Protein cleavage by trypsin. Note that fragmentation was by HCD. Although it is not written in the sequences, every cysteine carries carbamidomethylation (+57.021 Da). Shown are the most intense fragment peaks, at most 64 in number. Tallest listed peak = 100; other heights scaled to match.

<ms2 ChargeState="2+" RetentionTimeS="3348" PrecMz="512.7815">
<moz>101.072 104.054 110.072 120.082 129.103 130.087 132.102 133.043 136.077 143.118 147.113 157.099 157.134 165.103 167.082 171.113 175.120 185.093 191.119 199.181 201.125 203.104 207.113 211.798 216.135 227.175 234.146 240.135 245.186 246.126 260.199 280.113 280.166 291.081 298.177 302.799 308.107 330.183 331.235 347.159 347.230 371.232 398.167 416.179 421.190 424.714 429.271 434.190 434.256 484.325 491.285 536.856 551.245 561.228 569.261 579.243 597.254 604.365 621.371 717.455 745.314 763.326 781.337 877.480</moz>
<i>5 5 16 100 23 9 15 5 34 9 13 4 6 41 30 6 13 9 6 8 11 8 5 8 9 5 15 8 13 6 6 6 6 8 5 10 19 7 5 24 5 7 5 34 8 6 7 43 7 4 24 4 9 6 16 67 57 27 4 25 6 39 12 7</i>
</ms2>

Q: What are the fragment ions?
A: y(1) = 147.11, y(2) = 234.15, y(3) = 347.23, y(4) = 434.26, y(5) = 491.29, y(6) = 604.37, y(7) = 717.46, y(8) = 877.48, b(2) = 308.11, b(3) = 421.19, y(1)-18 = 129.10, y(1)-17 = 130.09, y(2)-18 = 216.14, a(2) = 280.11, internal LIGS = 371.23, imm. F = 120.08, imm. C(cam) = 133.04

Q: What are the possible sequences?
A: FCLIGSLSK (0.99)

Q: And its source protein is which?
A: Neuropilin and tolloid-like protein 1 (Neto1, Q8R4I7, Mus musculus), residues 515 to 523; the same sequence is also encoded elsewhere (other genes: 1).

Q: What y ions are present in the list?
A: y1, y2, y3, y4, y5, y6, y7 and y8.

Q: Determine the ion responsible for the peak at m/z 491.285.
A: The identity of the m/z 491.285 peak is y(5): the last 5 residues (GSLSK), charge 1+.